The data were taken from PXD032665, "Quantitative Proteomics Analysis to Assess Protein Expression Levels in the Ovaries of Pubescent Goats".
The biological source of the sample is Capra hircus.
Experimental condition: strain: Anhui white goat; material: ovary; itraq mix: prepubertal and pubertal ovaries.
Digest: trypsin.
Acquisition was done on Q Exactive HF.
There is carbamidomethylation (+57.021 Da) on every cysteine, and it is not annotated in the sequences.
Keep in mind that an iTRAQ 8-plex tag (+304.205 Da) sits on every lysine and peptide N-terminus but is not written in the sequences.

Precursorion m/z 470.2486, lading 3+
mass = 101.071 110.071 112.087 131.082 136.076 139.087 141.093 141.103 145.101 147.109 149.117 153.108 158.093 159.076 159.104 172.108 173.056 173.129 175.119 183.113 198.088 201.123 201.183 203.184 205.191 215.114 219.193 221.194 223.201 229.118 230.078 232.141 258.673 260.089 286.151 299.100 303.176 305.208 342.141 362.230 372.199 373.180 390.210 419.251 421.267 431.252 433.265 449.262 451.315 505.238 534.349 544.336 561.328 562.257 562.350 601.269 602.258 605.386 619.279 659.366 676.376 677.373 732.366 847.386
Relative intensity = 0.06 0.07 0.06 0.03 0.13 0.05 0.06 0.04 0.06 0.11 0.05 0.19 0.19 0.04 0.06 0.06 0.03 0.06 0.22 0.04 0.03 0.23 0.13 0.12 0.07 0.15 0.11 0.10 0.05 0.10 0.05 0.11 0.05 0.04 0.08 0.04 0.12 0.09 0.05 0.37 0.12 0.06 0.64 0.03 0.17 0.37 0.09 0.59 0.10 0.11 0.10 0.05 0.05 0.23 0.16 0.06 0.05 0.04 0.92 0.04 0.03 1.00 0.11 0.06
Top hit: GSLDLGGDSAGR
Assignment confidence: almost certain
Precursor error: -1.5 ppm
Intensity explained: 76%
Bonds covered: 11 of 11
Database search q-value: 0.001
Precursor neutral mass: 1407.724 Da
Labelled peaks: y1 = 175.119, y2 = 232.141, y3 = 303.176, y4 = 390.210, y5 = 505.238, y6 = 562.257, y7 = 619.279, y8 = 732.366, y9 = 847.386, b1 = 362.230, b2 = 449.262, b3 = 562.350, b4 = 677.373, y1-17 = 158.093, y2-17 = 215.114, y3-17 = 286.151, y4-18 = 372.199, y4-17 = 373.180, y7-18 = 601.269, y7-17 = 602.258, b2-18 = 431.252, b3-18 = 544.336, b4-18 = 659.366, a2 = 421.267, a3 = 534.349, internal SA-28 = 131.082, internal SA = 159.076, internal GD = 173.056, internal SL-28 = 173.129, internal SL-18 = 183.113, internal SL = 201.123, internal LD = 229.118, internal GGD = 230.078, internal GDS = 260.089, imm R-17 = 112.087